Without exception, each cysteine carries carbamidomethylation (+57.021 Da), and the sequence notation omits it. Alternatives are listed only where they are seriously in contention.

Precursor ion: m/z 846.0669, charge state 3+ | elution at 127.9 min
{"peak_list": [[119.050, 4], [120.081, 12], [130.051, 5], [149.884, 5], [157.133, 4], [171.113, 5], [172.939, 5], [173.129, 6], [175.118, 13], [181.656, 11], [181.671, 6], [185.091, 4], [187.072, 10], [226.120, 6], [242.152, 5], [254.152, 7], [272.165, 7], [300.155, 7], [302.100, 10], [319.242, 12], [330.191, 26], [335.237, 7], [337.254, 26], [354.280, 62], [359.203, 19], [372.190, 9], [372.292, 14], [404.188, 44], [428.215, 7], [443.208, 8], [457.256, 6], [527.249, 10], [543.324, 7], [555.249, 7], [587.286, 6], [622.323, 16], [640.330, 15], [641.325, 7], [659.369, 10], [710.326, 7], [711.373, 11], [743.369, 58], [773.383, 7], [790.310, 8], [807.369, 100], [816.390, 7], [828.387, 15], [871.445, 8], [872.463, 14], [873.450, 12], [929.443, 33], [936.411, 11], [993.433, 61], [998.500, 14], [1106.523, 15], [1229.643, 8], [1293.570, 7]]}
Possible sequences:
1) IASPDGVAFASIDGELGEPSEM[Oxidation]TAR	fairly confident
Modifications: oxidation on M22 | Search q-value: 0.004
What each peak is: 807.369 [y7]; 993.433 [y9]; 743.369 [y7-CH4SO]; 404.188 [y7^2]; 622.323 [b7-H2O]; 1106.523 [y10]; 640.330 [b7]; 998.500 [b11-H2O]; 175.118 [y1]; 120.081 [immonium F]; 711.373 [b8]; 936.411 [y8]; 302.100 [int DGE]; 372.190 [y7-CH4SO^2]; 254.152 [b3-H2O]; 710.326 [y6]; 272.165 [b3]; 300.155 [int GEL]; 587.286 [int PDGVAF]; 157.133 [a2]

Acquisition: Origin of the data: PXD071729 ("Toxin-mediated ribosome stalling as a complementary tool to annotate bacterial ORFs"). Sample source (organism): Mycobacterium tuberculosis H37Rv. Proteolytic enzyme: trypsin. Instrument: Orbitrap Eclipse.